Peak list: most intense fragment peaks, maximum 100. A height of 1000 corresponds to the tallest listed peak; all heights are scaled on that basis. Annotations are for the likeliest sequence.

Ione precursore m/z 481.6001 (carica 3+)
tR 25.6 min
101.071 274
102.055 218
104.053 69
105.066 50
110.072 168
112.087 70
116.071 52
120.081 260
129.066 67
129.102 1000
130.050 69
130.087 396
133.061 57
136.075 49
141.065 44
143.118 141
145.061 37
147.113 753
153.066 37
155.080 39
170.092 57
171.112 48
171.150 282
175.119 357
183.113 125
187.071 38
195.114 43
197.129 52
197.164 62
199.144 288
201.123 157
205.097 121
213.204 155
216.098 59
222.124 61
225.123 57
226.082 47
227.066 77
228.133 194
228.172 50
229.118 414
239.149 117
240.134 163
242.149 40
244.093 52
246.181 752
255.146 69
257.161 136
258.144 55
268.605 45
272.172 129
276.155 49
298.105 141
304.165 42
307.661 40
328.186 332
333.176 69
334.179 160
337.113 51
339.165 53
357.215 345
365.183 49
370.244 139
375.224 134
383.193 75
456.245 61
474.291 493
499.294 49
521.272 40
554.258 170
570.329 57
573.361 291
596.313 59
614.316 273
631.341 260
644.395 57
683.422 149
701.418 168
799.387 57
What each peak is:
y1 +K: 147.113
y2 +V: 246.181
y3 +E: 375.224
y4 +V: 474.291
y5 +V: 573.361
y6 +A: 644.395
y7 +G: 701.418
b2 +KQ: 257.161
b3 +L: 370.244
b4 +E: 499.294
b5 +D: 614.316
b5++: 307.661
b7 +QG: 799.387
y1-H2O: 129.102
y1-NH3: 130.087
y2-H2O: 228.172
y3-H2O: 357.215
b2-H2O: 239.149
b2-NH3: 240.134
b2-H2O++: 120.081
internal GA: 129.066
internal AV-CO: 143.118
internal AV: 171.112
internal VV-CO: 171.150
internal VV: 199.144
internal VE-CO: 201.123
internal DQ-CO: 216.098
internal GAV: 228.133
internal VE: 229.118
internal QL: 242.149
internal DQ: 244.093
internal VVE: 328.186
imm Q: 101.071
imm E: 102.055
Candidate sequences: {"KQLEDQGAVVEVK": "99%"}
Theoretical neutral mass: 1441.7777 Da | Precursor mass error: +0.6 ppm | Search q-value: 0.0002 | Order not shown by the fragments: K1-Q2

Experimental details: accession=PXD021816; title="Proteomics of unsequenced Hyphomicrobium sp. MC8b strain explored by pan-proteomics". This sample is of Hyphomicrobium sp. MC8b origin. Sample conditions: strain: MC8b; material: cells; medium: mineral minimal medium; time: exponential phase; genome: PRJEB40967. enzyme=trypsin. These spectra were measured on Q Exactive HF.